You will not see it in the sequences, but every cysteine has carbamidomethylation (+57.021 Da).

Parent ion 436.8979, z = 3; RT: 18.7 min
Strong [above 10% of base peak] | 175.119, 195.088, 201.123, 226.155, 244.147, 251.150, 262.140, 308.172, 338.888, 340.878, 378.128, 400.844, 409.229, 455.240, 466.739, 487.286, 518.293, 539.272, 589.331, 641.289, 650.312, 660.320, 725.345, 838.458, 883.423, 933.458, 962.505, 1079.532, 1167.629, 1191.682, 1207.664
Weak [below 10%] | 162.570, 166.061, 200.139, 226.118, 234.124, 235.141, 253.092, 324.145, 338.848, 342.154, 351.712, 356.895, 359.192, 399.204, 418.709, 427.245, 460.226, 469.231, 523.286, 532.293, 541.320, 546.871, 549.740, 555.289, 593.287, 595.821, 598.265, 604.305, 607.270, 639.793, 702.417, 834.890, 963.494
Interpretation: TKFDDLAKQDK, confident, 99%
Modified residues: none; Formula: C57H93N15O20; Calculated mass: 1307.6721 Da; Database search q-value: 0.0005; Protein match: High mobility group protein B3b (hmgb3b, A0A6P6IV35); Measured neutral mass: 1307.672 Da
Labelled peaks: 262.140 [y2] | 518.293 [y4] | 589.331 [y5] | 702.417 [y6] | 351.712 [y6^2+] | 409.229 [y7^2+] | 466.739 [y8^2+] | 1079.532 [y9] | 607.270 [b5]

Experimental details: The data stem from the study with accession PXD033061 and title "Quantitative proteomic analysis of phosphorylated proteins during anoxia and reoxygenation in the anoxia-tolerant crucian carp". Sampled organism(s): Carassius carassius. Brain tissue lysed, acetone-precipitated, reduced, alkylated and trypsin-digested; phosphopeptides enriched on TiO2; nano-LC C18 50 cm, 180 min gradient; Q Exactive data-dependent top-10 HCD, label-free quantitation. Sample conditions: material: brain; extract: phosphopeptides (TiO2 enrichment). Digestion protease: trypsin. Which instrument? Q Exactive.